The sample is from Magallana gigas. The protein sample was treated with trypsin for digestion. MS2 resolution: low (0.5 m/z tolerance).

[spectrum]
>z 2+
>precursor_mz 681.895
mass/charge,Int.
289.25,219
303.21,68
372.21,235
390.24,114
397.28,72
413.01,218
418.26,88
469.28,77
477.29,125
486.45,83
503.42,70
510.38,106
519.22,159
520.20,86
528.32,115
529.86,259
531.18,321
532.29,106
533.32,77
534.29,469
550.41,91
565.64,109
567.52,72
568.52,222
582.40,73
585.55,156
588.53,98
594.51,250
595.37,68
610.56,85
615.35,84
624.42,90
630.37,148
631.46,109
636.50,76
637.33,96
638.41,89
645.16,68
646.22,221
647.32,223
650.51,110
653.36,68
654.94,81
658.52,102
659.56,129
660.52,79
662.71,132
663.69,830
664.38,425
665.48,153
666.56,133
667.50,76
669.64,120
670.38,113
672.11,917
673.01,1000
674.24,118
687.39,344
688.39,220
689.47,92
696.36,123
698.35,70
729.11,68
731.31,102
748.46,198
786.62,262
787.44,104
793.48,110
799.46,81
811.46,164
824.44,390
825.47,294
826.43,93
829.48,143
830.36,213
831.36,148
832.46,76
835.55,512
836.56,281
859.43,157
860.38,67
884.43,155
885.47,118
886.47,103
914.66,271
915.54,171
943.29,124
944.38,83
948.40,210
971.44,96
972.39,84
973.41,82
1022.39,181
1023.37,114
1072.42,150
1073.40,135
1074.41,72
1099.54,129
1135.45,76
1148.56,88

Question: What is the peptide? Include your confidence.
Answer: LTSLLSTLGSTAAK (0.99)

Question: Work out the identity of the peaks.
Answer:
289.25: y(3)+
390.24: y(4)+
397.28: b(4)-H2O+
477.29: y(5)+
510.38: b(5)-H2O+
528.32: b(5)+
531.18: y(11)++
534.29: y(6)+
615.35: b(6)+
647.32: y(7)+
673.01: precursor-H2O++
698.35: b(7)-H2O+
748.46: y(8)+
811.46: b(8)-H2O+
829.48: b(8)+
835.55: y(9)+
836.56: y(9)+ iso1
948.40: y(10)+
1148.56: y(12)+